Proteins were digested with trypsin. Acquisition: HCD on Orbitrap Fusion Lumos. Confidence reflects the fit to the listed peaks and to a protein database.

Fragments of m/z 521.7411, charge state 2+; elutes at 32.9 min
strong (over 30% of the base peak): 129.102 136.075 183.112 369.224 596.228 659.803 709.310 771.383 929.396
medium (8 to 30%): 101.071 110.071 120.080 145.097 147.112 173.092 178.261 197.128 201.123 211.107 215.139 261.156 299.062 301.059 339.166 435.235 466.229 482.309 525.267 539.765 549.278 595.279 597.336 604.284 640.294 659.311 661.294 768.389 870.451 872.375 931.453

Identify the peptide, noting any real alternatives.
LGYC[+57.0215]NPYR
Confidence: firm

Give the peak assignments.
136.075 imm Y; 435.235 y3; 549.278 y4; 709.310 y5; 872.375 y6; 929.396 y7
Probable co-eluting peptide: EVQEFYKDTYNK (3+, m/z 521.91): 147.112 y1; 261.156 y2; 525.267 y4; 640.294 y5; 768.389 y6; 931.453 y7